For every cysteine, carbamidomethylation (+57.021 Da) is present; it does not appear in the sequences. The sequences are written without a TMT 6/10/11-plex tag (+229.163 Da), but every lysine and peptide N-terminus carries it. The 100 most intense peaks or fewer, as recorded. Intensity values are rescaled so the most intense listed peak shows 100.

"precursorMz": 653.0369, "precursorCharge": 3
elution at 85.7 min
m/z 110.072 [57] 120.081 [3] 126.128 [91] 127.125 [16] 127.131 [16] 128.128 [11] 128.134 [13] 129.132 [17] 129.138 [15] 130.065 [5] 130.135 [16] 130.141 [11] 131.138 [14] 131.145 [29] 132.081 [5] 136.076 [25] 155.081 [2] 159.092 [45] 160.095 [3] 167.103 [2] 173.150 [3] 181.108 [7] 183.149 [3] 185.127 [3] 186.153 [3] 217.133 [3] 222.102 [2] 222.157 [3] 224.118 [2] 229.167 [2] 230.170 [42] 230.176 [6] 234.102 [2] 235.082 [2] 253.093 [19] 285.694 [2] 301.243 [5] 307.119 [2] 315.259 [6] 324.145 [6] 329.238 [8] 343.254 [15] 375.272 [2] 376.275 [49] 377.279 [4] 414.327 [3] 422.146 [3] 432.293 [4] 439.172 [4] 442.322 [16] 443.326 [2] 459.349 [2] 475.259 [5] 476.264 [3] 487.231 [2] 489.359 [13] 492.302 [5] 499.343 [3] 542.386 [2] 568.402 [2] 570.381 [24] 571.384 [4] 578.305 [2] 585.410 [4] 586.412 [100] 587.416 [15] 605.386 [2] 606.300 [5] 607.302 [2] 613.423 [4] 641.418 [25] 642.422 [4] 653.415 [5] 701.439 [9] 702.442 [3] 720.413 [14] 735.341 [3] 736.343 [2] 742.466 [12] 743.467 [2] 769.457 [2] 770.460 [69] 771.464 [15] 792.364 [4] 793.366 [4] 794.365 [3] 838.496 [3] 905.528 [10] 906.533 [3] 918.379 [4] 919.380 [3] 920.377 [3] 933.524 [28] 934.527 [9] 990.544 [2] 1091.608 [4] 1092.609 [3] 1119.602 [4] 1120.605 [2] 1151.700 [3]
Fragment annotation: 376.275: y1, 489.359: y2, 586.412: y3, 701.439: y4, 838.496: y5, 343.254: b1, 442.322: b2, 570.381: b3, 641.418: b4, 770.460: b5, 933.524: b6, 1119.602: b7, 568.402: y3-H2O, 315.259: a1, 414.327: a2, 542.386: a3, 613.423: a4, 742.466: a5, 905.528: a6, 1091.608: a7, 253.093: int. HD, 324.145: int. WH, 439.172: int. WHD, 110.072: imm. H, 136.076: imm. Y, 159.092: imm. W, 230.170: tag ion, 126.128: tag reporter, 127.125: tag reporter, 127.131: tag reporter, 128.128: tag reporter, 128.134: tag reporter, 129.132: tag reporter, 129.138: tag reporter, 130.135: tag reporter, 130.141: tag reporter, 131.138: tag reporter, 131.145: tag reporter, 160.095: imm. W iso1, 377.279: y1 iso1, 443.326: b2 iso1, 571.384: b3 iso1, 587.416: y3 iso1, 642.422: b4 iso1, 702.442: y4 iso1, 743.467: a5 iso1, 771.464: b5 iso1, 906.533: a6 iso1, 934.527: b6 iso1, 1092.609: a7 iso1, 1120.605: b7 iso1
Candidate sequences:
1. LVQAEYWHDPIK (confident, 99%)
Modifications: only the fixed ones | Monoisotopic mass: 1956.0875 Da | Explained intensity: 84% | Cleavages seen: 11 of 11 | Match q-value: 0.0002 | Source protein: Palmitoyl-protein thioesterase 1 (PPT1, P50897) | Species: Homo sapiens | Order taken from the database: none

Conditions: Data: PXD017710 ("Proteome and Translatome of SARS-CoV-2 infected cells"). Taxon: Homo sapiens. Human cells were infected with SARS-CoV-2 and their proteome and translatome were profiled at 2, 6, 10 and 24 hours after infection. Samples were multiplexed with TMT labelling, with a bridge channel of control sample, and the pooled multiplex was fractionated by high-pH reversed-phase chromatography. Proteins were subjected to digestion with trypsin. Precursors were fragmented using HCD; instrument: Q Exactive HF.